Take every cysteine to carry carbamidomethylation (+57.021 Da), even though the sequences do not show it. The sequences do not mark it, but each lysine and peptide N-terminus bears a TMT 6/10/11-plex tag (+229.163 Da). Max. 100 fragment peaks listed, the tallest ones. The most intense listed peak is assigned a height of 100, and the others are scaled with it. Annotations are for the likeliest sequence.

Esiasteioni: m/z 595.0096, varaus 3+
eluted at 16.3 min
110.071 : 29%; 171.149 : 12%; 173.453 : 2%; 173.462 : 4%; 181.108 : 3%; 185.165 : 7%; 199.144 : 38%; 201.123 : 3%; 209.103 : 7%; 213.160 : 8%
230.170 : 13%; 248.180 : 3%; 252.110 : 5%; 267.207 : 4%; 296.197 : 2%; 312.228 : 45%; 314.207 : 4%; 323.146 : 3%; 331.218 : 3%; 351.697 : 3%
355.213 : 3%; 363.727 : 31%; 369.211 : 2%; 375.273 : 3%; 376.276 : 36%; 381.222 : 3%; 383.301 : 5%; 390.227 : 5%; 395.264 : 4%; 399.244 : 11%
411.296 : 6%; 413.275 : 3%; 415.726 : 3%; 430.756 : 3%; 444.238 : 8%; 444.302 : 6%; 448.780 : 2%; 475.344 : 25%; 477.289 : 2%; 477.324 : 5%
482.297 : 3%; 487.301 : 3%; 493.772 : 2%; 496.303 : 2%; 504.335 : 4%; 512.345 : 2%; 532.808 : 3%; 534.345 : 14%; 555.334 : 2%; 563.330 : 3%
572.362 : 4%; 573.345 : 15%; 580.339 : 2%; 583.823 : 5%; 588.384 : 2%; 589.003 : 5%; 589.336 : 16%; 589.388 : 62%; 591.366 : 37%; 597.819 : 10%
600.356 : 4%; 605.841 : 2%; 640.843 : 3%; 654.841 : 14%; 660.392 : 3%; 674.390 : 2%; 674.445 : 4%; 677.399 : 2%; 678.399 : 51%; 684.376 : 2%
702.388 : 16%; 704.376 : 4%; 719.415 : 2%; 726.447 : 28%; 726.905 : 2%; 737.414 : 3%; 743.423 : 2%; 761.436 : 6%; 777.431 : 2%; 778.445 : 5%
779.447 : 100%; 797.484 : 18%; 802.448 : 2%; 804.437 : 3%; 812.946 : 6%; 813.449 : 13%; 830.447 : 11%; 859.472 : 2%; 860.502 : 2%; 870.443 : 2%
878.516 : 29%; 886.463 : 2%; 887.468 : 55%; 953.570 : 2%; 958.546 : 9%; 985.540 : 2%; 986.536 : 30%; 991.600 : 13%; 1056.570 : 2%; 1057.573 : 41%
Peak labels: 376.276 -> y1+ +K; 475.344 -> y2+ +V; 589.388 -> y3+ +N; 726.447 -> y4+ +H; 363.727 -> y4++; 797.484 -> y5+ +A; 399.244 -> y5++; 448.780 -> y6++ +V; 953.570 -> y7+ +G; 477.289 -> y7++; 605.841 -> y9++ +EQ; 726.905 -> y11++ +LE; 331.218 -> b1+ +T; 444.302 -> b2+ +L; 573.345 -> b3+ +E; 702.388 -> b4+ +E; 830.447 -> b5+ +Q; 887.468 -> b6+ +G; 986.536 -> b7+ +V; 1057.573 -> b8+ +A; 597.819 -> b9++ +H; 654.841 -> b10++ +N; 704.376 -> b11++ +V; 572.362 -> y3-NH3+; 355.213 -> y4-NH3++; 532.808 -> y8-NH3++; 555.334 -> b3-H2O+; 684.376 -> b4-H2O+; 870.443 -> b6-NH3+; 674.390 -> a4+; 802.448 -> a5+; 859.472 -> a6+; 958.546 -> a7+; 589.003 -> prec-H2O+++; 589.336 -> prec-NH3+++; 181.108 -> int. AH-CO; 209.103 -> int. AH; 252.110 -> int. HN; 323.146 -> int. AHN; 110.071 -> imm. H; 230.170 -> whole tag
ID: TLEEQGVAHNVK (confidence 99%)
Modified residues: only the fixed ones
Molecular formula: C72[13C]8H133N19[15N]2O24
Monoisotopic mass: 1782.0041 Da
Mass error: +1.6 ppm
Matched intensity: 51%
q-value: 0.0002
From protein: NEDD8 ultimate buster 1 (NUB1, Q9Y5A7)
Precursor neutral mass: 1782.007 Da
Residues the ladder does not order: none

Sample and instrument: Biological source: Homo sapiens. Recorded for this sample: material: sperm from semen; clinical group: normal. The enzyme used for digestion was trypsin. Fragment spectra were generated by HCD and measured on Orbitrap Fusion.